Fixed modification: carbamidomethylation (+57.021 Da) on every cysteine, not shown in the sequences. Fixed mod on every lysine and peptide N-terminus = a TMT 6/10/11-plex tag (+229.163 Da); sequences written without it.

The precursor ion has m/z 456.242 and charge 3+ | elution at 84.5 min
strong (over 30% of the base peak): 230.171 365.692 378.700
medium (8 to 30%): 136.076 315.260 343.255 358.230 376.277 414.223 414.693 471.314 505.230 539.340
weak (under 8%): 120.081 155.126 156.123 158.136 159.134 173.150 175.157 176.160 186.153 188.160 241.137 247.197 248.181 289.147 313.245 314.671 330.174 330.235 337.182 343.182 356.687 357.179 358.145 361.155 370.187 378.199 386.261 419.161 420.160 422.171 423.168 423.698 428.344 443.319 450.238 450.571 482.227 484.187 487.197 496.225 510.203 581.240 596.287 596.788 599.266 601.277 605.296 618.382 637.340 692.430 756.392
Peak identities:
y_1 +K: 376.277
y_2 +Y: 539.340
b_1 +Q: 358.230
b_2 +I: 471.314
b_3 +F: 618.382
a_1: 330.235
a_2: 443.319
parent-H2O³⁺: 450.238
parent-NH3³⁺: 450.571
imm(F): 120.081
imm(Y): 136.076
tag ion: 230.171
Best match: QIFGDYK and a calcium ion in place of two protons (+37.947 Da), position not fixed by the fragments
Confidence: 0.90
Competing matches: none close

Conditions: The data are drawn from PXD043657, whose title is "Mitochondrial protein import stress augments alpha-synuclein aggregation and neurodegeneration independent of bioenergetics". Sample from Mus musculus. The digesting enzyme was trypsin. Instrument = Orbitrap Fusion Lumos.